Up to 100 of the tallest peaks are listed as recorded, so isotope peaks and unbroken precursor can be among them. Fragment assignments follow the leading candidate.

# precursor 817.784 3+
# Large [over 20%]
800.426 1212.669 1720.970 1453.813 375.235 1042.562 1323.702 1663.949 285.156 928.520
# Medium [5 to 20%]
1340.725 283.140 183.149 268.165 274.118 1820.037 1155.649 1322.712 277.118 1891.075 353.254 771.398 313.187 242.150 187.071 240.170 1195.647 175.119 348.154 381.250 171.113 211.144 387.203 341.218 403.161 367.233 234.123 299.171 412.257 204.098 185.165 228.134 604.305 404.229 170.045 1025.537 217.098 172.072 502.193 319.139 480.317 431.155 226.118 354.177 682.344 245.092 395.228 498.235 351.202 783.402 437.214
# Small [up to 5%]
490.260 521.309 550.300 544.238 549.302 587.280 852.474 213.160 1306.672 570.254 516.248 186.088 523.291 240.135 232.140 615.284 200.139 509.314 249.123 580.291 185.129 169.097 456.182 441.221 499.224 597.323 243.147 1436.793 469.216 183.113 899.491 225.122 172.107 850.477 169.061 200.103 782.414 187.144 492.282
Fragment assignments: 175.119 (y1 +R); 375.235 (y3 +LS); 490.260 (y4 +D); 604.305 (y5 +N); 800.426 (y7 +PV); 928.520 (y8 +K); 1042.562 (y9 +N); 1155.649 (y10 +L); 1212.669 (y11 +G); 1340.725 (y12 +Q); 1453.813 (y13 +L); 1663.949 (y15 +PI); 1720.970 (y16 +G); 1820.037 (y17 +V); 1891.075 (y18 +A); 171.113 (b2 +LG); 285.156 (b3 +N); 587.280 (y5-NH3); 782.414 (y7-H2O); 783.402 (y7-NH3); 1025.537 (y9-NH3); 1195.647 (y11-NH3); 1322.712 (y12-H2O); 1323.702 (y12-NH3); 1436.793 (y13-NH3); 852.474 (y16-NH3++); 544.238 (b5-NH3); 172.072 (GN internal); 183.149 (PI-CO internal); 186.088 (QG internal); 200.139 (LN-CO internal); 211.144 (PI internal); 228.134 (LN internal); 242.150 (LQ internal); 243.147 (NK internal); 249.123 (FE-CO internal); 268.165 (GPI internal); 277.118 (FE internal); 299.171 (LQG internal); 319.139 (GNF internal); 348.154 (FEA internal); 367.233 (VGPI internal); 381.250 (GPIL internal)
Top candidate: LGNFEAVGPILQGLNKPVNDLSR, near certain, 99%
Theoretical neutral mass: 2450.3282 Da
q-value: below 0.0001
Protein's organism: Priestia megaterium
Measured neutral mass: 2450.330 Da
Likely also present: VLQALQTGGLCPANWKPGQATLNA (3+), giving 204.098 (y2); 213.160 (b2); 341.218 (b3); 412.257 (b4); 771.398 (y8); 899.491 (y9)

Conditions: The biological source of the sample is Priestia megaterium NBRC 15308 = ATCC 14581. Sample conditions: strain: NBRC 15308 (ATCC 14581). Digestion: trypsin. Instrument of acquisition: Q Exactive.